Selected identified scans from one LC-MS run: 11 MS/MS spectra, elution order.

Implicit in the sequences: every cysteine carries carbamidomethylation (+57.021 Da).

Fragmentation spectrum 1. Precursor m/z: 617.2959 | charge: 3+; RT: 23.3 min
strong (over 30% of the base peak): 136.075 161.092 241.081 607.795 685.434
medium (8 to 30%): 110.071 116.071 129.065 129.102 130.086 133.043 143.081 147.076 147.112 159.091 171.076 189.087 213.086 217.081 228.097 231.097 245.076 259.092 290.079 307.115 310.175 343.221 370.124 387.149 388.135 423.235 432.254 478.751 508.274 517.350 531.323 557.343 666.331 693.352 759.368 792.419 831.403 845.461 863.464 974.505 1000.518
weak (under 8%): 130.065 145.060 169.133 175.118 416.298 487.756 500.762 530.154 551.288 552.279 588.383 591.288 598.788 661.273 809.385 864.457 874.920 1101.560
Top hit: TSGSWTETHAVNAPTYK
Confidence in the match: 99%
Modifications: none; Share of listed intensity explained: 43%; Order not fixed by the main ion series: G3-S4, T6-E7, N12-A13, P14-T15
Peak labels: 110.071 -> Imm-H, 129.102 -> y1-H2O, 130.086 -> y1-NH3, 136.075 -> Imm-Y, 147.076 -> y2-NH3^2, 147.112 -> y1, 159.091 -> Imm-W, 161.092 -> a2, 171.076 -> b2-H2O, 189.087 -> b2, 228.097 -> b3-H2O, 310.175 -> y2, 423.235 -> y8-H2O^2, 500.762 -> y9^2, 508.274 -> y4, 551.288 -> y10^2, 666.331 -> y12^2, 693.352 -> y6, 759.368 -> y13^2, 792.419 -> y7, 831.403 -> y15^2, 845.461 -> y8-H2O, 863.464 -> y8, 874.920 -> y16^2, 1000.518 -> y9, 1101.560 -> y10

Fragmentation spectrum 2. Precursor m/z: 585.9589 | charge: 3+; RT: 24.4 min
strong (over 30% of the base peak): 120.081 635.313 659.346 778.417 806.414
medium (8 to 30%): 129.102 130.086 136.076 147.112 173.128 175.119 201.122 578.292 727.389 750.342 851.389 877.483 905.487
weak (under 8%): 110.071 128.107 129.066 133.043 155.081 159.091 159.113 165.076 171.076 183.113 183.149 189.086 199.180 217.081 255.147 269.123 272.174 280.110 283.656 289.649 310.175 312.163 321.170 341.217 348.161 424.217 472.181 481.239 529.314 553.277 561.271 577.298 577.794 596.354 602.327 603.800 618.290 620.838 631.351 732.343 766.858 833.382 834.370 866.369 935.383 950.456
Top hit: RLTGSSGFVTDGPGNYK
Confidence in the match: 99%
Modifications: none; Share of listed intensity explained: 77%; Order not fixed by the main ion series: R1-S6
Peak labels: 120.081 -> Imm-F, 129.102 -> y1-H2O, 130.086 -> y1-NH3, 136.076 -> Imm-Y, 147.112 -> y1, 155.081 -> internal GP, 173.128 -> internal VT-CO, 183.113 -> internal VT-H2O, 189.086 -> internal TD-CO, 201.122 -> internal VT, 217.081 -> internal TD, 269.123 -> internal PGN, 289.649 -> y5^2, 310.175 -> y2, 321.170 -> b7-H2O^2, 424.217 -> y3, 481.239 -> y4, 561.271 -> y5-NH3, 578.292 -> y5, 602.327 -> b6, 618.290 -> y6-NH3, 631.351 -> a7, 635.313 -> y6, 659.346 -> b7, 750.342 -> y7, 778.417 -> a8, 806.414 -> b8, 833.382 -> y8-H2O, 851.389 -> y8, 877.483 -> a9, 905.487 -> b9, 950.456 -> y9

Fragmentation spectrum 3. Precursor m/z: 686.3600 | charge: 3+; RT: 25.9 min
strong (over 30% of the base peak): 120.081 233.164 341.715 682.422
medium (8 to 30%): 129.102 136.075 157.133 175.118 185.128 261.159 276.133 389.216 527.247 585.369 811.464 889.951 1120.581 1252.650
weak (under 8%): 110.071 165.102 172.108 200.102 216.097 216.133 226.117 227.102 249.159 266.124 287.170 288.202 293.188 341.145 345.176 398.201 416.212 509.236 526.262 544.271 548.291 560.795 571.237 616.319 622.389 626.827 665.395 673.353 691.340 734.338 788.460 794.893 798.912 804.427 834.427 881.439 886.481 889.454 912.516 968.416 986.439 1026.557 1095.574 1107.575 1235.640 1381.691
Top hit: IFQASKEPENTEPPTVIR picked at isotope +1
Confidence in the match: 90%
Modifications: none; Share of listed intensity explained: 72%; Order not fixed by the main ion series: I1-F2, S5-K6, P8-E9, P14-V16
Peak labels: 120.081 -> Imm-F, 172.108 -> internal QA-CO, 175.118 -> y1, 200.102 -> internal QA, 216.097 -> internal NT, 216.133 -> internal SK, 227.102 -> internal EP, 233.164 -> a2, 261.159 -> b2, 276.133 -> internal FQ, 287.170 -> internal ASK, 288.202 -> y2, 293.188 -> y5^2, 341.145 -> internal PEN, 341.715 -> y6^2, 345.176 -> internal SKE, 389.216 -> b3, 416.212 -> internal ASKE, 571.237 -> internal PENTE, 585.369 -> y5, 626.827 -> y11^2, 665.395 -> y6-NH3, 682.422 -> y6, 798.912 -> y14^2, 804.427 -> b7, 811.464 -> y7, 834.427 -> y15^2, 889.454 -> y16-H2O^2, 889.951 -> y16-NH3^2, 912.516 -> y8, 1026.557 -> y9, 1252.650 -> y11, 1381.691 -> y12

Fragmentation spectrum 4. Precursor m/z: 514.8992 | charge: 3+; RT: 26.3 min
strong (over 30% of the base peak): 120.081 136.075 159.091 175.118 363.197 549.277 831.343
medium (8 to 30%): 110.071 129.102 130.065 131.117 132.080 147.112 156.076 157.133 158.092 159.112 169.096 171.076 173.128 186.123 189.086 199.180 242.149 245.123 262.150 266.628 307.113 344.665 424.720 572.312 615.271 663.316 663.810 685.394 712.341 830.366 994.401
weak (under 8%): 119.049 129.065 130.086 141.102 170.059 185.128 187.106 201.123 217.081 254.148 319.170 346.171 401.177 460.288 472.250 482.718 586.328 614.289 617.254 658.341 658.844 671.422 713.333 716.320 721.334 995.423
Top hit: TDERDVN[+0.9840]YWTSR
Confidence in the match: 99%
Modifications: deamidation on N7; Share of listed intensity explained: 50%; Order not fixed by the main ion series: T1-D2, E3-D5
Peak labels: 136.075 -> Imm-Y, 158.092 -> y1-NH3, 159.091 -> Imm-W, 175.118 -> y1, 189.086 -> a2, 217.081 -> b2, 245.123 -> y2-NH3, 262.150 -> y2, 266.628 -> y4-NH3^2, 346.171 -> y3-NH3, 363.197 -> y3, 401.177 -> internal DER, 549.277 -> y4, 617.254 -> b5, 663.810 -> y10^2, 712.341 -> y5, 716.320 -> b6, 831.343 -> b7, 994.401 -> b8

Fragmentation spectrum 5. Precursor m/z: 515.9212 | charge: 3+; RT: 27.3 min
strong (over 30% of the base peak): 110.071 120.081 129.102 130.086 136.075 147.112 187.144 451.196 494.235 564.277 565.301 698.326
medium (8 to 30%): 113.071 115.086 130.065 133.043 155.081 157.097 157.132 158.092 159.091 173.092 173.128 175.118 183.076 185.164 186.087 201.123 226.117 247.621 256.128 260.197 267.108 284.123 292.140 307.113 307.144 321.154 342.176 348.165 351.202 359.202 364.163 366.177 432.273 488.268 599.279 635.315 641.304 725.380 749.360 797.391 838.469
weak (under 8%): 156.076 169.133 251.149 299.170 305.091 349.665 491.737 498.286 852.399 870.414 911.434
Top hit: HEVQFGVNAISGCK
Confidence in the match: 99%
Modifications: only the fixed ones; Share of listed intensity explained: 61%; Order not fixed by the main ion series: H1-E2
Peak labels: 110.071 -> Imm-H, 120.081 -> Imm-F, 129.102 -> y1-H2O, 130.086 -> y1-NH3, 133.043 -> Imm-C(cam), 147.112 -> y1, 157.097 -> internal GV, 158.092 -> internal NA-CO, 173.128 -> internal IS-CO, 186.087 -> internal NA, 201.123 -> internal IS, 247.621 -> b4^2, 267.108 -> b2, 299.170 -> internal NAI, 305.091 -> internal SGC, 307.144 -> y2, 321.154 -> b5^2, 342.176 -> internal GVNA, 348.165 -> b3-H2O, 349.665 -> b6^2, 364.163 -> y3, 366.177 -> b3, 451.196 -> y4, 491.737 -> b9^2, 494.235 -> b4, 564.277 -> y5, 635.315 -> y6, 641.304 -> b5, 698.326 -> b6, 749.360 -> y7, 797.391 -> b7, 911.434 -> b8

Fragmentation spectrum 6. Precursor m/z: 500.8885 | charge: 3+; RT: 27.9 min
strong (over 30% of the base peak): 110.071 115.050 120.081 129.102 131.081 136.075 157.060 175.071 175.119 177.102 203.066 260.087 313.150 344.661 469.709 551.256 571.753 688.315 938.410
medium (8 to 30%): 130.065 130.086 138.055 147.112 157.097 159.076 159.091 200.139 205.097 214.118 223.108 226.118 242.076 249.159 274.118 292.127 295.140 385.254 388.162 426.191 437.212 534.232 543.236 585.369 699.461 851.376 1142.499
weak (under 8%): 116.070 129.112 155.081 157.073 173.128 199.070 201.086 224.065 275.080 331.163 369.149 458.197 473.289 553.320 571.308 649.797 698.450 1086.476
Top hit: SDGVGFSYHNFDR
Confidence in the match: 99%
Modifications: none; Share of listed intensity explained: 70%; Order not fixed by the main ion series: S1-D2, G5-F6, F11-D12
Peak labels: 110.071 -> Imm-H, 120.081 -> Imm-F, 129.102 -> internal GV-CO, 129.112 -> Imm-R, 136.075 -> Imm-Y, 157.097 -> internal GV, 175.071 -> a2, 175.119 -> y1, 177.102 -> internal GF-CO, 203.066 -> b2, 205.097 -> internal GF, 214.118 -> internal GVG, 242.076 -> b3-H2O, 260.087 -> b3, 274.118 -> internal GFS-H2O, 292.127 -> internal GFS, 344.661 -> y5^2, 388.162 -> internal SYH, 426.191 -> y6^2, 437.212 -> y3, 469.709 -> y7^2, 534.232 -> y4-NH3, 551.256 -> y4, 571.753 -> y9^2, 649.797 -> y11^2, 688.315 -> y5, 851.376 -> y6, 938.410 -> y7, 1142.499 -> y9

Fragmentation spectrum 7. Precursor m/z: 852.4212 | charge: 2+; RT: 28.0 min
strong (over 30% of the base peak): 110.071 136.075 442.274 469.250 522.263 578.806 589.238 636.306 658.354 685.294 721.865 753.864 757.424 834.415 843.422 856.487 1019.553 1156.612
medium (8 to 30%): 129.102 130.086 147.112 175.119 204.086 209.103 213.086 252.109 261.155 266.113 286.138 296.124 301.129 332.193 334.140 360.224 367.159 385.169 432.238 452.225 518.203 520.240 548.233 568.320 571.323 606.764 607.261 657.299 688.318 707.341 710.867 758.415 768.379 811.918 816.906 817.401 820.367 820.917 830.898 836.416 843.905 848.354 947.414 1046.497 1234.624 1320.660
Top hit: APDTYHYVVSEPLGR
Confidence in the match: 99%
Modifications: none; Share of listed intensity explained: 58%; Order not fixed by the main ion series: P12-G14
Peak labels: 110.071 -> Imm-H, 136.075 -> Imm-Y, 175.119 -> y1, 213.086 -> internal PD, 266.113 -> b3-H2O, 301.129 -> internal YH, 367.159 -> b4-H2O, 385.169 -> b4, 442.274 -> y4, 520.240 -> a5, 548.233 -> b5, 571.323 -> y5, 578.806 -> y10^2, 657.299 -> a6, 658.354 -> y6, 685.294 -> b6, 710.867 -> y12^2, 757.424 -> y7, 768.379 -> y13^2, 816.906 -> y14^2, 817.401 -> y14^2 M+1, 820.367 -> a7, 843.422 -> parent-H2O^2, 843.905 -> parent-NH3^2, 848.354 -> b7, 856.487 -> y8, 947.414 -> b8, 1019.553 -> y9, 1046.497 -> b9, 1156.612 -> y10

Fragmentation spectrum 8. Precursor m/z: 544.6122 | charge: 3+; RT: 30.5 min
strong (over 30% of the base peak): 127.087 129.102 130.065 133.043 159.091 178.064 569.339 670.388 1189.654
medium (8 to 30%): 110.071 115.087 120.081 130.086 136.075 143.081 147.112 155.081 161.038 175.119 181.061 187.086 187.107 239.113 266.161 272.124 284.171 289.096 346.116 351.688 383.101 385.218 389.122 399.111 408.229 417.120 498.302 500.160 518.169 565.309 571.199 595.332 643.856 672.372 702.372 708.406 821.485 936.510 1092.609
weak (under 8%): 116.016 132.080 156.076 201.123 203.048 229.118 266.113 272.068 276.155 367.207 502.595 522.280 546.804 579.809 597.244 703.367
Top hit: CQGPPGVDLYRLEK
Confidence in the match: 99%
Modifications: only the fixed ones; Share of listed intensity explained: 33%; Order not fixed by the main ion series: C1-Q2, Y10-L12
Peak labels: 129.102 -> y1-H2O, 130.086 -> y1-NH3, 133.043 -> a1, 136.075 -> Imm-Y, 147.112 -> y1, 272.068 -> b2-NH3, 272.124 -> internal GVD, 276.155 -> y2, 289.096 -> b2, 346.116 -> b3, 546.804 -> y9^2, 595.332 -> y10^2, 597.244 -> b6, 643.856 -> y11^2, 672.372 -> y12^2, 708.406 -> y5, 821.485 -> y6, 936.510 -> y7, 1092.609 -> y9, 1189.654 -> y10

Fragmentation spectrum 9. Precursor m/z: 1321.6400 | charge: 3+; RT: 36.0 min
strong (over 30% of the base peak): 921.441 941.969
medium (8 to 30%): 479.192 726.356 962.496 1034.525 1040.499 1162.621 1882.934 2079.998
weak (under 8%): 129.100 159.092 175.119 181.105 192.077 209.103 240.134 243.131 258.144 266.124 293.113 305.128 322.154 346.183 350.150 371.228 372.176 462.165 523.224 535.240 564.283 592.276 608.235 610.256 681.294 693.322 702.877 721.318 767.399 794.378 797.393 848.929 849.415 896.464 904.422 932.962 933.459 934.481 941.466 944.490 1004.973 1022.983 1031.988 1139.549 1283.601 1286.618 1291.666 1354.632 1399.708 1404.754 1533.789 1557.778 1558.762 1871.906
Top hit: [+42.0106]-SCNISNAFSHVNIKLRAHGQESAIFNEVAPGYFSR
Confidence in the match: 90%
Modifications: acetylation on the N-terminus; Share of listed intensity explained: 20%; Order not fixed by the main ion series: S1-R16, G19-E21, S22-A23, N26-E27, P30-S34
Peak labels: 175.119 -> y1, 266.124 -> internal AHG, 726.356 -> y6, 797.393 -> y7, 896.464 -> y8, 1004.973 -> y18^2, 1031.988 -> y19-NH3^2, 1040.499 -> y19^2, 1139.549 -> y10, 1286.618 -> y11, 1399.708 -> y12, 1557.778 -> y14, 1871.906 -> y17, 2079.998 -> y19

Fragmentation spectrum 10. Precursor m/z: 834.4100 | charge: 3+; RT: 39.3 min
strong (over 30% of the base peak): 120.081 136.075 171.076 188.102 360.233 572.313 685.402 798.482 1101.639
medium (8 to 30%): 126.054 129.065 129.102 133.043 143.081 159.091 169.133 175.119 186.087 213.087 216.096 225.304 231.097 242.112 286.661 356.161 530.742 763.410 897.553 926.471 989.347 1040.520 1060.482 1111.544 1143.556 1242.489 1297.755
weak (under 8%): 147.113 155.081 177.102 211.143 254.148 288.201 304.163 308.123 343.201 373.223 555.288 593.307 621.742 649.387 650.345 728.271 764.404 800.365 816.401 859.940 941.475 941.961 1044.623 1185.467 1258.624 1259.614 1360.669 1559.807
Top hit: NTPGSYYCTCPVGFVLLPDGKR
Confidence in the match: 90%
Modifications: only the fixed ones; Share of listed intensity explained: 60%; Order not fixed by the main ion series: N1-T2, P3-Y6, C8-C10, P11-V12, P18-D19, G20-K21
Peak labels: 120.081 -> Imm-F, 133.043 -> Imm-C(cam), 136.075 -> Imm-Y, 155.081 -> internal PG, 175.119 -> y1, 188.102 -> a2, 211.143 -> internal LP, 213.087 -> internal PD, 216.096 -> b2, 242.112 -> internal PGS, 254.148 -> internal PVG, 286.661 -> y5^2, 304.163 -> internal VGF, 308.123 -> internal GSY, 343.201 -> y6^2, 360.233 -> y3, 555.288 -> y5-NH3, 572.313 -> y5, 649.387 -> y12^2, 685.402 -> y6, 728.271 -> internal PGSYYC, 798.482 -> y7, 859.940 -> y15^2, 897.553 -> y8, 941.475 -> y16^2, 1044.623 -> y9, 1101.639 -> y10, 1143.556 -> y20^2, 1297.755 -> y12

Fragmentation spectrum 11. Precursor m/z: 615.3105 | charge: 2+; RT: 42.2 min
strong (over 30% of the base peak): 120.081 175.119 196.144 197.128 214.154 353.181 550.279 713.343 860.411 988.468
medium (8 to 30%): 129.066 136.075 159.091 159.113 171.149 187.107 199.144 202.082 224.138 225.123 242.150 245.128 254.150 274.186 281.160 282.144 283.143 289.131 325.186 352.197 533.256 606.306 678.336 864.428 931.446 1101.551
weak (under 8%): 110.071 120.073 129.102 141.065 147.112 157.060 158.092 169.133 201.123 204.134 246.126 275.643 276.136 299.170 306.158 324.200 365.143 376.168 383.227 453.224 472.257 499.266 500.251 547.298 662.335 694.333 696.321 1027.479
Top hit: QLGAFYPFMR
Confidence in the match: 99%
Modifications: none; Share of listed intensity explained: 65%; Order not fixed by the main ion series: none
Peak labels: 120.081 -> Imm-F, 129.066 -> internal GA, 136.075 -> Imm-Y, 158.092 -> y1-NH3, 175.119 -> y1, 214.154 -> a2, 224.138 -> b2-H2O, 225.123 -> b2-NH3, 242.150 -> b2, 245.128 -> internal PF, 276.136 -> internal GAF, 281.160 -> b3-H2O, 282.144 -> b3-NH3, 289.131 -> y2-NH3, 299.170 -> b3, 306.158 -> y2, 352.197 -> b4-H2O, 353.181 -> b4-NH3, 376.168 -> internal PFM, 453.224 -> y3, 499.266 -> b5-H2O, 500.251 -> b5-NH3, 533.256 -> y4-NH3, 550.279 -> y4, 606.306 -> parent-H2O^2, 696.321 -> y5-NH3, 713.343 -> y5, 860.411 -> y6, 931.446 -> y7, 988.468 -> y8, 1101.551 -> y9

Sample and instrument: The sample analysed here came from Homo sapiens. Sample details: material: urine; clinical group: healthy; extract: protein fraction (ultrafiltration retentate, digested); fraction: fraction 6; method: LC-MS/MS, Q Exactive. Fragmentation by HCD.